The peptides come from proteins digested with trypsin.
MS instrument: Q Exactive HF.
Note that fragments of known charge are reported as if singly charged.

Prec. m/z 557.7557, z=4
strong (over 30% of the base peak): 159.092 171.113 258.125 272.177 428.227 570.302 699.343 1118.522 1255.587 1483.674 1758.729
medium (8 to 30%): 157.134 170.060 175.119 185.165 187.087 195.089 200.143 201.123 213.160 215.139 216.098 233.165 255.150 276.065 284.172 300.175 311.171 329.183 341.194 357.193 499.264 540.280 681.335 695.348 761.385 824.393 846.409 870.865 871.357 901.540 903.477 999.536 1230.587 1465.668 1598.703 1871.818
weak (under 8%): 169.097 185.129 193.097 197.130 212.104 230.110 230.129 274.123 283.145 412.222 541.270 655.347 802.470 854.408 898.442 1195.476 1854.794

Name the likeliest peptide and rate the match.
VAWIC(+57.02)DPMHGNTFEAASGHK
Estimated probability: 99%

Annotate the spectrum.
284.17 is y2 +HK; 341.19 is y3 +G; 428.23 is y4 +S; 499.26 is y5 +A; 570.30 is y6 +A; 699.34 is y7 +E; 846.41 is y8 +F; 1118.52 is y11 +GNT; 1255.59 is y12 +H; 1483.67 is y14 +PM; 1598.70 is y15 +D; 1758.73 is y16 +C(+57.02); 1871.82 is y17 +I; 171.11 is b2 +VA; 357.19 is b3 +W; 681.34 is y7-H2O; 1465.67 is y14-H2O; 870.87 is y16-H2O²⁺; 871.36 is y16-NH3²⁺; 1854.79 is y17-NH3; 195.09 is internal HG; 216.10 is internal NT; 230.13 is internal AW-CO; 258.13 is internal AW; 274.12 is internal IC(+57.02); 276.07 is internal C(+57.02)D; 159.09 is immonium W

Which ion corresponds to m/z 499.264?
m/z 499.264 = y5; the last 5 residues (ASGHK), charge 1+.

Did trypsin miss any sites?
Missed sites: 0.

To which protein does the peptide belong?
Phospho-2-dehydro-3-deoxyheptonate aldolase (aroH2, A0ABY3Z8L0), residues 347 to 366.

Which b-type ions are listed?
b2 and b3.